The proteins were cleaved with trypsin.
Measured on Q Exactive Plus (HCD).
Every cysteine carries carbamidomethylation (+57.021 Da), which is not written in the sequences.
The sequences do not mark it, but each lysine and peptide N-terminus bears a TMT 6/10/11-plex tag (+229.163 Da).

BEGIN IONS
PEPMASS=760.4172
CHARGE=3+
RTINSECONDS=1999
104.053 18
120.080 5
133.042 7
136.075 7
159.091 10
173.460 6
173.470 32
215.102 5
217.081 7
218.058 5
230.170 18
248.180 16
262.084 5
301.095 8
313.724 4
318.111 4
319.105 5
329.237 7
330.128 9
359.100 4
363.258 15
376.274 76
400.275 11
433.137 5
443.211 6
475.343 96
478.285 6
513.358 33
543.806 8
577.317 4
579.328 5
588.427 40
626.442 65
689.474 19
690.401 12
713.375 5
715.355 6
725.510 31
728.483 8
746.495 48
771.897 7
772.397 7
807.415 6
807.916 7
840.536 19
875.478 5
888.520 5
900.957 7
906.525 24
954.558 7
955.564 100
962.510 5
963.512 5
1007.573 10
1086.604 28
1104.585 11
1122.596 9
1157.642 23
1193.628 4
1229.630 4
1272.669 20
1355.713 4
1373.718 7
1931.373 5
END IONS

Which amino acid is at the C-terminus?
That is lysine (K).

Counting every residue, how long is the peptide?
The peptide is 17 residues long.

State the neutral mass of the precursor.
2278.230 Da; that is (m/z − 1.00728) times 3.

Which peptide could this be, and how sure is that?
1. VAILVDDMADTCGTLVK: confident

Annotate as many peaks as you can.
y1 (376.274), y2 (475.343), y3 (588.427), y4 (689.474), y5 (746.495), y6 (906.525), y7 (1007.573), y8 (1122.596), y9 (1193.628), b1 (329.237), b2 (400.275), b3 (513.358), b4 (626.442), b5 (725.510), b6 (840.536), b7 (955.564), b8 (1086.604), b9 (1157.642), b10 (1272.669), b11 (1373.718), y5-H2O (728.483), y6-H2O (888.520), y8-H2O (1104.585), b11-H2O (1355.713), int VD (215.102), int DT (217.081), int CG (218.058), int TC (262.084), int TCG-H2O (301.095), int DMA (318.111), int TCG (319.105), int VDD (330.128), int DDMA (433.137), int LVDD (443.211), immonium M (104.053), immonium C(cam) (133.042), intact tag (230.170)

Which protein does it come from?
ribose-phosphate diphosphokinase (CTHT_0035470, G0S6S9, Chaetomium thermophilum), residues 240 to 256.

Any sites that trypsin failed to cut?
Missed cleavages: none.

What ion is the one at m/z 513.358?
The ion at m/z 513.358 is b3, corresponding to the first 3 residues (VAI), charge 1+.

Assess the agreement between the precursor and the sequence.
The computed m/z is 760.4179; the error is therefore -0.9 ppm.